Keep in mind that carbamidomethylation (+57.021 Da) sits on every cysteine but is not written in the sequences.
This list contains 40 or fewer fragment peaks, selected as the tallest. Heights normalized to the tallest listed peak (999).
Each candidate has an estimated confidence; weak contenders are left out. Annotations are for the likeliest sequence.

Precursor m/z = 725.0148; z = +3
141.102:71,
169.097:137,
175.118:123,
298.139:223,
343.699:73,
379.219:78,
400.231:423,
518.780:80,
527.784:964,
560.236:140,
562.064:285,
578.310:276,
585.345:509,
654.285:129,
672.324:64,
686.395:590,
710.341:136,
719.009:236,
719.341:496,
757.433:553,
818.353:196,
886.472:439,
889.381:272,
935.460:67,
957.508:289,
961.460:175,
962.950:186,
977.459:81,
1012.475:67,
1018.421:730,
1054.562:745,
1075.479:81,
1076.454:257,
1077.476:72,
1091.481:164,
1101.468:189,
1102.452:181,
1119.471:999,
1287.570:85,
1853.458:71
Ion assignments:
141.10 → int(PA-CO)
169.10 → int(PA)
175.12 → y1
298.14 → int(PAE)
343.70 → y6++
379.22 → y7++
400.23 → y3
518.78 → y10-H2O++
527.78 → y10++
560.24 → b9++
578.31 → y11++
585.35 → y5
686.40 → y6
719.01 → precursor-H2O+++
719.34 → precursor-NH3+++
757.43 → y7
818.35 → b6
886.47 → y8
889.38 → b7
957.51 → y9
1018.42 → b8
1054.56 → y10
1091.48 → a9
1101.47 → b9-H2O
1102.45 → b9-NH3
1119.47 → b9
1287.57 → b11
Match: (+43.01)-SLCREEAETPAEATGKPQR
Estimated probability: 99%
Modifications: carbamylation on the N-terminus | Monoisotopic mass: 2172.0229 Da | Precursor mass error: -0.2 ppm | Bond coverage: 11 of 18 | From protein: Protein KRI1 homolog (KRI1, Q8N9T8) | Location: 589-607 | Neutral mass: 2172.023 Da | Order not shown by the fragments: S1-E6, G15-K16, P17-Q18

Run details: Source species: Homo sapiens. Conditions of this sample: strain: NB4; material: cells; medium: RPMI-1640; method: label-free nanoLC-MS/MS, Q Exactive, Top10 HCD. Enzyme used for proteolysis: trypsin. Fragment ions were generated by HCD.